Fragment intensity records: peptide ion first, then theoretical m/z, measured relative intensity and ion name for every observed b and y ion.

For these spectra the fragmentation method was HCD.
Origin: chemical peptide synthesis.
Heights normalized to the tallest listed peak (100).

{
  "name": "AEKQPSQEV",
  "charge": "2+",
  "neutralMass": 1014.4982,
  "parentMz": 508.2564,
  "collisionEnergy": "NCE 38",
  "ms2": [[118.086, 65, "y1+"], [201.087, 65, "b2+"], [247.129, 11, "y2+"], [321.166, 6, "b6++"], [329.182, 19, "b3+"], [375.187, 7, "y3+"], [457.241, 100, "b4+"], [462.219, 5, "y4+"], [554.293, 5, "b5+"], [559.272, 65, "y5+"], [641.325, 19, "b6+"], [769.384, 7, "b7+"], [815.426, 27, "y7+"]]
}

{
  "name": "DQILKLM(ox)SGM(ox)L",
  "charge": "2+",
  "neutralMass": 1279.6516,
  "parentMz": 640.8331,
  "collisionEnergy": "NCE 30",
  "ms2": [[132.102, 3, "y1+"], [244.093, 100, "b2+"], [279.137, 9, "y2+"], [336.159, 2, "y3+"], [357.177, 32, "b3+"], [423.191, 5, "y4+"], [470.261, 7, "b4+"], [473.257, 1, "b8++"], [501.768, 4, "b9++"], [519.290, 1, "y9++"], [570.226, 4, "y5+"], [598.356, 1, "b5+"], [683.310, 4, "y6+"], [711.440, 3, "b6+"], [811.405, 16, "y7+"], [858.475, 5, "b7+"], [924.489, 27, "y8+"], [945.507, 2, "b8+"], [1002.529, 6, "b9+"], [1037.573, 17, "y9+"], [1149.564, 2, "b10+"]]
}

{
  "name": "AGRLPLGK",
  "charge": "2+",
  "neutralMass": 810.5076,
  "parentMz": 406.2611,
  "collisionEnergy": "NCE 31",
  "ms2": [[129.066, 2, "b2+"], [147.113, 50, "y1+"], [199.629, 6, "b4++"], [204.134, 100, "y2+"], [248.156, 52, "b5++"], [285.167, 40, "b3+"], [304.698, 2, "b6++"], [317.218, 10, "y3+"], [333.208, 1, "b7++"], [370.742, 4, "y7++"], [398.251, 62, "b4+"], [414.271, 15, "y4+"], [495.304, 11, "b5+"], [527.355, 6, "y5+"], [608.388, 92, "b6+"], [665.409, 84, "b7+"], [740.478, 8, "y7+"]]
}

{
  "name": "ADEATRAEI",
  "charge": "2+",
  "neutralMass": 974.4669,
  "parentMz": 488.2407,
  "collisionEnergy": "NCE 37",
  "ms2": [[132.102, 21, "y1+"], [187.071, 60, "b2+"], [316.114, 16, "b3+"], [332.182, 1, "y3+"], [358.172, 2, "b7++"], [488.283, 16, "y4+"], [589.330, 63, "y5+"], [644.300, 11, "b6+"], [660.367, 100, "y6+"], [715.337, 4, "b7+"], [789.410, 73, "y7+"], [844.380, 9, "b8+"], [904.437, 24, "y8+"]]
}

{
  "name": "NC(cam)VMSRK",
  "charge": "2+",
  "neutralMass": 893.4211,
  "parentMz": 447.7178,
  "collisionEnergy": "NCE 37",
  "ms2": [[147.113, 17, "y1+"], [275.081, 32, "b2+"], [390.246, 24, "y3+"], [390.696, 12, "y6++"], [521.286, 100, "y4+"], [620.355, 64, "y5+"]]
}